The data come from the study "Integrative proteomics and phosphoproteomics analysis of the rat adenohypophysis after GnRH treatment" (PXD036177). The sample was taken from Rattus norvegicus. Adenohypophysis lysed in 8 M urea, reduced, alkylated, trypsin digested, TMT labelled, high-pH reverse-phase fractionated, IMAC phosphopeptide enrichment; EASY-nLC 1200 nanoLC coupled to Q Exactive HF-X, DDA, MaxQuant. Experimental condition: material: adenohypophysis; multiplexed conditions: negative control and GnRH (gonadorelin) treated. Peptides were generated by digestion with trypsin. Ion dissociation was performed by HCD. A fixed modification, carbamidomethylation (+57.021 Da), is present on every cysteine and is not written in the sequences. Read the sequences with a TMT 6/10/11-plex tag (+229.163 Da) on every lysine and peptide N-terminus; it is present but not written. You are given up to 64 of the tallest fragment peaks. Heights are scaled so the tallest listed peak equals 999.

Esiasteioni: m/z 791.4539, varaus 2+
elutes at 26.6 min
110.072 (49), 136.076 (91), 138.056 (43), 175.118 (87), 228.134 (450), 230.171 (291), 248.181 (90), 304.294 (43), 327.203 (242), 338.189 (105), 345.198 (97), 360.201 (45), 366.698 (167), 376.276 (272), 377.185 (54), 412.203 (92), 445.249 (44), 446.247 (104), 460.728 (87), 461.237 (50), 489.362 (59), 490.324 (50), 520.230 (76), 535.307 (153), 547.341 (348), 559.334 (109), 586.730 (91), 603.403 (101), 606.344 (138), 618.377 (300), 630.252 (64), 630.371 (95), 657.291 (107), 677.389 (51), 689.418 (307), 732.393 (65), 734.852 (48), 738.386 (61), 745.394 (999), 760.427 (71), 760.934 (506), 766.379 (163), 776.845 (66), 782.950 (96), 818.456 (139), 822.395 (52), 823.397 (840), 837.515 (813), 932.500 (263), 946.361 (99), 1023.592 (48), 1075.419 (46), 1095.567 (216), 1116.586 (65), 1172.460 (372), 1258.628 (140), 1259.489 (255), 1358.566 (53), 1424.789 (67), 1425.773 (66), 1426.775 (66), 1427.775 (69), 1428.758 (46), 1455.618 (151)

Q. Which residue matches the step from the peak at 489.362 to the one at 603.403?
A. Gap 114.041: asparagine (N), residue mass 114.043.

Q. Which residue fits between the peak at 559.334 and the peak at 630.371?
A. Measured gap 71.037 versus residue mass 71.037: a match to alanine (A).

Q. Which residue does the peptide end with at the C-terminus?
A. That is lysine (K).

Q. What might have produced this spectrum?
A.
- DTIADPHNLK (confident)

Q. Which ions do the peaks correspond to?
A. [(745.394, "b5"), (837.515, "y5"), (230.171, "cleaved tag"), (376.276, "y1"), (559.334, "b3"), (446.247, "b2"), (603.403, "y3"), (345.198, "b1"), (782.950, "precursor-NH3^2+"), (630.371, "b4"), (489.362, "y2"), (110.072, "immonium H"), (1023.592, "y7")]
Likely also present: FSAACGPPVSPECEHCGQR, charge 3, m/z 792.36; its peaks: y1 175.118, y3 360.201, y4 520.230, b3 535.307, b4 606.344, y5 657.291, b5 766.379, b6 823.397, y7 946.361, y9 1172.460, y10 1259.489, y11 1358.566, y12 1455.618